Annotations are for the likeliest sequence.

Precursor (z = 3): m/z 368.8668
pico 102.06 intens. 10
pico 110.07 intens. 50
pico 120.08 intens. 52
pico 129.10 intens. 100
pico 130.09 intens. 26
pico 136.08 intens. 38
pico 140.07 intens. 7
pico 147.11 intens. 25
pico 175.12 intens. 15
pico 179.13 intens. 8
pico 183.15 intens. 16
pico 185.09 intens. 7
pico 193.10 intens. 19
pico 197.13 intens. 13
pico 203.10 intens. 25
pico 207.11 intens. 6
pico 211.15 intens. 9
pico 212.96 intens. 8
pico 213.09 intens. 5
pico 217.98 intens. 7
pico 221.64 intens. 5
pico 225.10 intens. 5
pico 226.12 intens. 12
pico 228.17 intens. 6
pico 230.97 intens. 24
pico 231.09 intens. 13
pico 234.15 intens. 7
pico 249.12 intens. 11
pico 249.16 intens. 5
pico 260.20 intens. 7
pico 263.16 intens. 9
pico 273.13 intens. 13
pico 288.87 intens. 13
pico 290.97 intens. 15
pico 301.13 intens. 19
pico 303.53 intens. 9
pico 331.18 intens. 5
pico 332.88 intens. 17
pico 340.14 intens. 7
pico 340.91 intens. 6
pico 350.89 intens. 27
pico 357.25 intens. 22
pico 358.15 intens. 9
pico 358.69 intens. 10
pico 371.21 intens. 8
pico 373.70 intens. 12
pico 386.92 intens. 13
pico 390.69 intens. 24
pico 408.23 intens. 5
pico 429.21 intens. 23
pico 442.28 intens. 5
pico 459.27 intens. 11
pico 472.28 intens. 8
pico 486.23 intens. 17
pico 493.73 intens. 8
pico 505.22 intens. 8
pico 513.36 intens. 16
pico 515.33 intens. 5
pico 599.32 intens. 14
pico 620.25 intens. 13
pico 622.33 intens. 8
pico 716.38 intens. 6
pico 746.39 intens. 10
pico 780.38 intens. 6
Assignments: y1 +K (147.11), y2 +L (260.20), y3 +P (357.25), y3^2+ (179.13), b2 +HY (301.13), b3 +G (358.15), b4 +F (505.22), b5 +D (620.25), y1-H2O (129.10), y1-NH3 (130.09), b3-H2O (340.14), a2 (273.13), imm. H (110.07), imm. F (120.08), imm. Y (136.08)
Match: HYGFDKPLK, firm, 99%
Precursor mass error: +2.0 ppm
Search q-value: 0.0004
Precursor neutral mass: 1103.579 Da
Order not shown by the fragments: H1-Y2

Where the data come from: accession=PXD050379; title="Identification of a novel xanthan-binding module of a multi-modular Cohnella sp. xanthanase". Sample species: Cohnella sp. Sample conditions: strain: 56 VKM B-36720; genome: JAZDQE000000000; material: culture supernatant (secretome); extract: in-gel tryptic digest. Digestion enzyme: trypsin. Spectra were acquired by HCD fragmentation; the instrument was Q Exactive HF.